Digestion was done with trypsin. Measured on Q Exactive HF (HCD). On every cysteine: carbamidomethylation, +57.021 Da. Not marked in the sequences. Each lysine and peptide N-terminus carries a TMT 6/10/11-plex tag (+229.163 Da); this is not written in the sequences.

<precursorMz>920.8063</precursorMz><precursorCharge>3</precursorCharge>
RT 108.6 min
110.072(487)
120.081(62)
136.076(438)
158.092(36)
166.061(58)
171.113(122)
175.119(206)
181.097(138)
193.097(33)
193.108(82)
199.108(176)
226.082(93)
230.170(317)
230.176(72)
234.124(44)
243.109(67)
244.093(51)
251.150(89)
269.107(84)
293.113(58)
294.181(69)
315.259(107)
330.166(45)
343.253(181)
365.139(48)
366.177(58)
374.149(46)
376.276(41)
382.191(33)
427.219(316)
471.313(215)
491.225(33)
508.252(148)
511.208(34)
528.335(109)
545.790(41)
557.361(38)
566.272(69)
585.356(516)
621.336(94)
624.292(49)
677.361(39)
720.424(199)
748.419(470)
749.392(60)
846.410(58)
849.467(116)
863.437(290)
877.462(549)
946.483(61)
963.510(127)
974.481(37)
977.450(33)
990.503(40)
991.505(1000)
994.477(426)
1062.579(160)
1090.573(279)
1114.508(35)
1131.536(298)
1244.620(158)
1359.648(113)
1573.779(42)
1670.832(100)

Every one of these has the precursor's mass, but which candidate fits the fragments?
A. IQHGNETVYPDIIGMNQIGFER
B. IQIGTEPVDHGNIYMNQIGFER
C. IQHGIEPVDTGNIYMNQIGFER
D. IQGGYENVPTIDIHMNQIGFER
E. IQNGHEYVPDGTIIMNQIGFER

IQGGYENVPTIDIHMNQIGFER, candidate D. In terms of matched b and y ions, the counts are 9 for A, 8 for B, 8 for C, 20 for D and 10 for E.

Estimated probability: 99%
Fragment annotation:
110.072  Imm-H
120.081  Imm-F
136.076  Imm-Y
158.092  y(1)-NH3
171.113  internal-IG
175.119  y(1)
181.097  internal-PT-H2O
199.108  internal-PT
226.082  internal-EN-H2O
230.170  whole tag
243.109  internal-NQ
244.093  internal-EN
251.150  internal-IH
269.107  internal-HM
293.113  internal-YE
315.259  a(1)
330.166  internal-TID
343.253  b(1)
366.177  internal-DIH
374.149  internal-MNQ
382.191  internal-IHM
427.219  internal-PTID
471.313  b(2)
491.225  y(4)-NH3
508.252  y(4)
511.208  internal-HMNQ
528.335  b(3)
557.361  a(4)
566.272  y(9)++
585.356  b(4)
621.336  y(5)
677.361  internal-PTIDIH
720.424  a(5)
748.419  b(5)
749.392  y(6)
846.410  y(7)-NH3
849.467  a(6)
863.437  y(7)
877.462  b(6)
963.510  a(7)
974.481  b(7)-NH3
977.450  y(8)-NH3
991.505  b(7)
994.477  y(8)
1062.579  a(8)
1090.573  b(8)
1114.508  y(9)-NH3
1131.536  y(9)
1244.620  y(10)
1359.648  y(11)
1573.779  y(13)
1670.832  y(14)